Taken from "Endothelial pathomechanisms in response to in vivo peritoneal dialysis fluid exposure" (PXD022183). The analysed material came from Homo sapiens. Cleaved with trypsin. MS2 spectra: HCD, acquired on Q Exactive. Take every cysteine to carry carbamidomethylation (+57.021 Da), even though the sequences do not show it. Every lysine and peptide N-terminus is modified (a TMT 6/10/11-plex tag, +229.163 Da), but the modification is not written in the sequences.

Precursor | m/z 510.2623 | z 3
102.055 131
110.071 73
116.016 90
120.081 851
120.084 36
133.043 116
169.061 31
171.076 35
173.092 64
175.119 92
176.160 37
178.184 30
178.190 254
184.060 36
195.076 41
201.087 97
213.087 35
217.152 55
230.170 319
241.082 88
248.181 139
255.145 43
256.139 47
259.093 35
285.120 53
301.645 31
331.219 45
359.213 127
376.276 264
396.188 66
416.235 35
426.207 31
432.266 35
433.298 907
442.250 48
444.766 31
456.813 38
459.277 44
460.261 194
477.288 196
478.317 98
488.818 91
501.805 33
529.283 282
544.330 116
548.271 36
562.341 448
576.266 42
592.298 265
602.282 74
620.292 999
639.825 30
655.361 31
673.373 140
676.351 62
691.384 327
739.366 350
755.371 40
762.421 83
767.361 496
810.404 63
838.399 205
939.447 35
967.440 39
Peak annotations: 376.276 y1 +K, 433.298 y2 +G, 217.152 y2++, 562.341 y3 +E, 691.384 y4 +E, 762.421 y5 +A, 359.213 b1 +E, 460.261 b2 +T, 620.292 b3 +C, 767.361 b4 +F, 838.399 b5 +A, 967.440 b6 +E, 544.330 y3-H2O, 673.373 y4-H2O, 442.250 b2-H2O, 602.282 b3-H2O, 331.219 a1, 432.266 a2, 592.298 a3, 739.366 a4, 810.404 a5, 939.447 a6, 173.092 internal AE-CO, 201.087 internal AE, 241.082 internal EE-H2O, 259.093 internal EE, 102.055 immonium E, 120.081 immonium F, 133.043 immonium C(cam), 230.170 tag ion
Ranked matches:
- ETCFAEEGK - very strong
Mods: only the fixed ones; Elemental formula: C60[13C]8H107N13[15N]2O22S; Monoisotopic mass: 1527.7645 Da; Precursor error: +0.4 ppm; Bonds covered: 8 of 8; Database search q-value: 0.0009; Protein: Albumin (ALB, P02768); Location: 589-597; Residues whose order the peaks leave open: none